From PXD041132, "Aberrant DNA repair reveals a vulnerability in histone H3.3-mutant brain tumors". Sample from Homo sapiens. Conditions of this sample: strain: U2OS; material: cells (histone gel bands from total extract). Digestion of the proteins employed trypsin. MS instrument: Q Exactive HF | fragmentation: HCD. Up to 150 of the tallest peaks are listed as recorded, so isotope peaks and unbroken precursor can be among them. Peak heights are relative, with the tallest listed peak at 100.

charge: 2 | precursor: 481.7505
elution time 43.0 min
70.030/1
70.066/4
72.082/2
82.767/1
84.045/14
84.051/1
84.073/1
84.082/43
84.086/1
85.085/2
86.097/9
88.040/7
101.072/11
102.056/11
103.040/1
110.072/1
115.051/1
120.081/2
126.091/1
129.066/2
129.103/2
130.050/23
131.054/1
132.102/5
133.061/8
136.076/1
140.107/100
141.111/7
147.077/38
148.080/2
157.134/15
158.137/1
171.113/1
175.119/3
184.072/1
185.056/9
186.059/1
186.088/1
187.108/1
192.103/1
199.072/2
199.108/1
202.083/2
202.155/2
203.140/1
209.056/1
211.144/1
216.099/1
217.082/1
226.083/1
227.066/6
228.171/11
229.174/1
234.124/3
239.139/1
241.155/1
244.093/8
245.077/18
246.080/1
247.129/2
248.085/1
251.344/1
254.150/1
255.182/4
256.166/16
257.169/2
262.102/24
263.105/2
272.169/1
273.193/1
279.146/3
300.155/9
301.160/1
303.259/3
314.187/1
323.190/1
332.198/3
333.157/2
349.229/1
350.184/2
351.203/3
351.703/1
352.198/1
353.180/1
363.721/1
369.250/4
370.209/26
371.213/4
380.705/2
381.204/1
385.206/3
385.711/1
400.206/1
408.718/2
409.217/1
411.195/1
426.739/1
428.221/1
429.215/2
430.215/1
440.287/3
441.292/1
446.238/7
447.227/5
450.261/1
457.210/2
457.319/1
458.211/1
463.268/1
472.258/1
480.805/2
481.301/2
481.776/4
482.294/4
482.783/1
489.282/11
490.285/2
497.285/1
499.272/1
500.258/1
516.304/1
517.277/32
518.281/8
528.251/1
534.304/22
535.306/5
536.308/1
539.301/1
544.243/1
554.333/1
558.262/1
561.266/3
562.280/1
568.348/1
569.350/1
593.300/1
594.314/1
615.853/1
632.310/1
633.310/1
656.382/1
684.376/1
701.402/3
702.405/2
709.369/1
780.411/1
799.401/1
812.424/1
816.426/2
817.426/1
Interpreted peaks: y1 +Q = 147.077, y2 +D = 262.102, b2 +K[Propionyl]A = 256.166, b3 +N = 370.209, b4 +F = 517.277, b5 +K[Propionyl] = 701.402, b5++ = 351.203, b6 +D = 816.426, b6++ = 408.718, y1-H2O = 129.066, y1-NH3 = 130.050, y2-H2O = 244.093, y2-NH3 = 245.077, b2-NH3 = 239.139, b3-H2O = 352.198, b3-NH3 = 353.180, b4-H2O = 499.272, b5-NH3 = 684.376, b6-NH3 = 799.401, b6-NH3++ = 400.206, a1 = 157.134, a2 = 228.171, a4 = 489.282, internal ANF = 333.157, internal NFK[Propionyl] = 446.238, internal FK[Propionyl]D = 447.227, internal NFK[Propionyl]D = 561.266, Q-NH3 immonium = 84.045, D immonium = 88.040, Q immonium = 101.072, F immonium = 120.081, y1-NH3 iso1 = 131.054, y1 iso1 = 148.080, a1 iso1 = 158.137, a2 iso1 = 229.174, y2-NH3 iso1 = 246.080, b2 iso1 = 257.169, y2 iso1 = 263.105, b5++ iso1 = 351.703, b3 iso1 = 371.213, b6++ iso1 = 409.217, a4 iso1 = 490.285, b4 iso1 = 518.281, b5 iso1 = 702.405, b6 iso1 = 817.426
Leading candidate: K[Propionyl]ANFK[Propionyl]DQ (prob. 0.65); else [Propionyl]-KANFK[Propionyl]DQ (prob. 0.15); else another sequence or form (prob. 0.20)
These differ only in where the modification sits.
Source protein: Enoyl-CoA hydratase, mitochondrial (ECHS1, P30084)
Organism: Homo sapiens